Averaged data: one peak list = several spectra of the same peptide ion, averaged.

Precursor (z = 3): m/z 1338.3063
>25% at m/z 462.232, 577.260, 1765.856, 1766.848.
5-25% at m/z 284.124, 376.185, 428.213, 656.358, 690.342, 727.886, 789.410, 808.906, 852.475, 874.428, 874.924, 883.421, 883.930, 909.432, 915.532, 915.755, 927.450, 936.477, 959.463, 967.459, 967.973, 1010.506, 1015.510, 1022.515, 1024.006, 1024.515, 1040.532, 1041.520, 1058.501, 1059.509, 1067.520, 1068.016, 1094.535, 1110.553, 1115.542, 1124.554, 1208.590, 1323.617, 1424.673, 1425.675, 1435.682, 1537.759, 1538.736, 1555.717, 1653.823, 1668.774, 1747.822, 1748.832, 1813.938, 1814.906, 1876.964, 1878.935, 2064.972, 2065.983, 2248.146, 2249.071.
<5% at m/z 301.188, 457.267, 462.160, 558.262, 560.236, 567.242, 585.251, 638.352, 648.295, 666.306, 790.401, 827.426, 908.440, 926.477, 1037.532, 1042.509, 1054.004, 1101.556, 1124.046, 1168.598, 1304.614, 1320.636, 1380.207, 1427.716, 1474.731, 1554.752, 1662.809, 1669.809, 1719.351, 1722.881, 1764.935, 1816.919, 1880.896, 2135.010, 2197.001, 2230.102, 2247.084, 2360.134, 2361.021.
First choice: EAPEGTVKDIKEQ[+0.9840]EVYMGEIPLMTDNGTFVIN[+0.9840]GTER 80% or EAPEGTVKDIKEQEVYMGEIPLMTDN[+0.9840]GTFVIN[+0.9840]GTER 20%
Species: Escherichia coli
Interpreted peaks (top candidate):
PEG internal: 284.12
MTDN internal: 462.16
y4: 462.23
PLMTD internal: 558.26
y5-NH3: 560.24
b6-H2O: 567.24
y5: 577.26
b6: 585.25
b7-H2O: 666.31
y6: 690.34
y7: 789.41
y7 isotope: 790.40
y16-H2O^2: 874.43
y16-NH3^2: 874.92
y16^2: 883.42
y16^2 isotope: 883.93
b16^2: 909.43
b9: 927.45
y8: 936.48
b10-H2O: 1022.52
y19-H2O^2: 1024.01
y19-NH3^2: 1024.52
y9: 1037.53
b10: 1040.53
b10 isotope: 1041.52
b10 2nd isotope: 1042.51
b19-NH3^2: 1059.51
b19^2: 1068.02
y10: 1094.54
b20-H2O^2: 1115.54
b20^2: 1124.55
b11: 1168.60
y11: 1208.59
y12: 1323.62
y13: 1424.67
y13 isotope: 1425.68
b14-H2O: 1537.76
b14-NH3: 1538.74
b14: 1555.72
b30-NH3^2: 1653.82
y15: 1668.77
y16-H2O: 1747.82
y16-NH3: 1748.83
y16: 1765.86
y16 isotope: 1766.85
y17: 1878.94
y19: 2064.97
y19 isotope: 2065.98
b19: 2135.01
b20-H2O: 2230.10
b20: 2248.15

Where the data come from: organism=Escherichia coli. Ion dissociation was performed by HCD.